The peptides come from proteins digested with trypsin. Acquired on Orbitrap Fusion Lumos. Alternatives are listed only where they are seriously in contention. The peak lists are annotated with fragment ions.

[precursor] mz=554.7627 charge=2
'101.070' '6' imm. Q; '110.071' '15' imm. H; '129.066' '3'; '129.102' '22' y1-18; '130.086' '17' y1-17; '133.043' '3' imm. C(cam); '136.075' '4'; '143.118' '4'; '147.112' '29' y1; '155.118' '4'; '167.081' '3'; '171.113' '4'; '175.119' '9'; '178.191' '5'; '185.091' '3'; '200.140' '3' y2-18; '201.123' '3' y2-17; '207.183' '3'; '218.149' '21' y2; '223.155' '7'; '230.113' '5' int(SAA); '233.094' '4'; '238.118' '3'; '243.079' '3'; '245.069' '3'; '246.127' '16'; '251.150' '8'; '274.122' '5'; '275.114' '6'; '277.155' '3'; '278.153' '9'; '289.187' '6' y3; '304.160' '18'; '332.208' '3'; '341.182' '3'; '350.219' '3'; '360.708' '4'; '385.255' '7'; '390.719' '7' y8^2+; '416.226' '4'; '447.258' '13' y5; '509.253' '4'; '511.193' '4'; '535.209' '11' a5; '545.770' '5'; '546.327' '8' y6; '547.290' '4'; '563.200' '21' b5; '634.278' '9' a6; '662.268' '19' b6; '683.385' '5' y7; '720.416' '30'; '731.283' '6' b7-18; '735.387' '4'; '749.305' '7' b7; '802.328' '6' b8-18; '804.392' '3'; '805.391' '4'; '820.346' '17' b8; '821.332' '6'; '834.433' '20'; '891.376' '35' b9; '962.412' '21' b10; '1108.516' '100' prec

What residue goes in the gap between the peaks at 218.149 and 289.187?
The interval measures 71.038 and matches alanine (A), residue mass 71.037.

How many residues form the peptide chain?
Peptide length = 11 residues.

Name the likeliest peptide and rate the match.
(pyro)-QC(cam)GPHVSAAAK
Assignment confidence: firm
Could also be: none found

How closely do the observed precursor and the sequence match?
-2.1 ppm, based on a calculated m/z of 554.7638.